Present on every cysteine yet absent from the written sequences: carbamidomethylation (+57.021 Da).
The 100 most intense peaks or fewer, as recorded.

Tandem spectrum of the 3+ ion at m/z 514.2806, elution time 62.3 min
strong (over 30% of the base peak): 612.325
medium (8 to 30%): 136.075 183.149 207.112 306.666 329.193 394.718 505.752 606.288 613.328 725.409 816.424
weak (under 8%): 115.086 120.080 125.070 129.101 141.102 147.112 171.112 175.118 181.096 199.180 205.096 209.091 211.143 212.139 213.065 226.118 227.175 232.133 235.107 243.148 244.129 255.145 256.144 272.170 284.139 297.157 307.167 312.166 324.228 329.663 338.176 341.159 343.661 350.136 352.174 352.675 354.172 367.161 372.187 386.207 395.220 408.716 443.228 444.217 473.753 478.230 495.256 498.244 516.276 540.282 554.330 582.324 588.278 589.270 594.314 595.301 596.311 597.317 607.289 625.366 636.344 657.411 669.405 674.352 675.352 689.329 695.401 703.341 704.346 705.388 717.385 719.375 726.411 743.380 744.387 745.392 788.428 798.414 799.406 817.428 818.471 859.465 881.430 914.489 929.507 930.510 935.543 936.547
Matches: {"YADKQPIIPWGPR": "almost certain"}
Mass error: +0.1 ppm | Explained intensity: 72% | Bonds covered: 10 of 12 | Source protein: Uncharacterized protein (KIW84_030279, A0A9D5AZ73)
Fragment assignments:
m/z 612.325: y5
m/z 613.328: y5 iso1
m/z 306.666: y5^2
m/z 606.288: b5
m/z 136.075: immonium Y
m/z 816.424: b7
m/z 725.409: y6
m/z 329.193: y3
m/z 207.112: a2
m/z 183.149: int(PI-28)
m/z 817.428: b7 iso1
m/z 352.174: b6^2
m/z 703.341: b6
m/z 607.289: b5 iso1
m/z 726.411: y6 iso1
m/z 595.301: y5-17
m/z 307.167: y5^2 iso1
m/z 256.144: int(PW-28)
m/z 588.278: b5-18
m/z 478.230: b4
m/z 235.107: b2
m/z 175.118: y1
m/z 312.166: y3-17
m/z 935.543: y8
m/z 284.139: int(PW)
m/z 255.145: y2-17
m/z 929.507: b8
m/z 372.187: int(DKQ)
m/z 244.129: int(DK)
m/z 799.406: b7-17
m/z 788.428: a7
m/z 211.143: int(PI)
m/z 798.414: b7-18
m/z 498.244: y4-17
m/z 352.675: b6^2 iso1
m/z 350.136: b3
m/z 199.180: int(II-28)
m/z 704.346: b6 iso1
m/z 343.661: b6-17^2
m/z 226.118: int(QP)
m/z 936.547: y8 iso1
m/z 272.170: y2
m/z 227.175: int(II)
m/z 930.510: b8 iso1
m/z 341.159: int(PWG)
m/z 408.716: b7^2
m/z 324.228: int(PII)

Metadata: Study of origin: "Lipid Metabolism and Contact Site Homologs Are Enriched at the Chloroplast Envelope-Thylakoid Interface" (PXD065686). Sample species: Lathyrus oleraceus. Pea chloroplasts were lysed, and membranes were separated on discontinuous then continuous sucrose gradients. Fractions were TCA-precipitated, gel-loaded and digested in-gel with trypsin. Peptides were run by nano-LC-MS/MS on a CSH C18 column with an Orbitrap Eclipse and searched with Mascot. The sample: material: chloroplast membrane fraction; extract: sucrose gradient membrane fraction, in-gel tryptic digest. The protease used was trypsin. MS used: Orbitrap Eclipse.